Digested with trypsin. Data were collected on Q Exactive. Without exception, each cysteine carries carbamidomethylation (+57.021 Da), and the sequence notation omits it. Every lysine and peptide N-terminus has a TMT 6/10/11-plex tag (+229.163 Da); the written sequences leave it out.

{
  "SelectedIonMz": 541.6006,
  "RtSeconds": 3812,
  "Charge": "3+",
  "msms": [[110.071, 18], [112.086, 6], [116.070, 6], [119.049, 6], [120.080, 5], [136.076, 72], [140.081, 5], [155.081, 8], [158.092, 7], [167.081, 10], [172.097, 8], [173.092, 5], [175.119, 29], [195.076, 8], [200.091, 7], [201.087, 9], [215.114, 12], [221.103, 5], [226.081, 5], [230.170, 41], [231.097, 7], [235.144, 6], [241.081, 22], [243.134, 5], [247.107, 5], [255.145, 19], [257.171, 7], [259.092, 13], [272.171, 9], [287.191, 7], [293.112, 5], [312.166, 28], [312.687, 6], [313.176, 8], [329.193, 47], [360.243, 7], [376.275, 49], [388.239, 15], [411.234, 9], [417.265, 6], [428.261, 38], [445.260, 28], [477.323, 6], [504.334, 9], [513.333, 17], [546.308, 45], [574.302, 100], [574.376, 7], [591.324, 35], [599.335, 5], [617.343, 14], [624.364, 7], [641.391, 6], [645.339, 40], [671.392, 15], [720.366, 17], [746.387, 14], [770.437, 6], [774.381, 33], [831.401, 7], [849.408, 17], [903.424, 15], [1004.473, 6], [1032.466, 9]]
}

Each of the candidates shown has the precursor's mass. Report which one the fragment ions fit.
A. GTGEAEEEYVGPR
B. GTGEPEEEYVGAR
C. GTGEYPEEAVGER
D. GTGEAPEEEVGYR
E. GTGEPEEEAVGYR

The answer is A.

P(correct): 0.99
Peak assignments:
- 175.12: y1
- 272.17: y2
- 329.19: y3
- 428.26: y4
- 591.32: y5
- 720.37: y6
- 849.41: y7
- 287.19: b1
- 388.24: b2
- 445.26: b3
- 574.30: b4
- 645.34: b5
- 774.38: b6
- 903.42: b7
- 1032.47: b8
- 158.09: y1-NH3
- 255.15: y2-NH3
- 312.17: y3-NH3
- 411.23: y4-NH3
- 831.40: y7-H2O
- 360.24: a2
- 417.27: a3
- 546.31: a4
- 617.34: a5
- 746.39: a6
- 1004.47: a8
- 155.08: int GP
- 173.09: int EA-CO
- 201.09: int EA
- 231.10: int EE-CO
- 241.08: int EE-H2O
- 259.09: int EE
- 293.11: int EY
- 112.09: imm. R-NH3
- 136.08: imm. Y
- 230.17: tag ion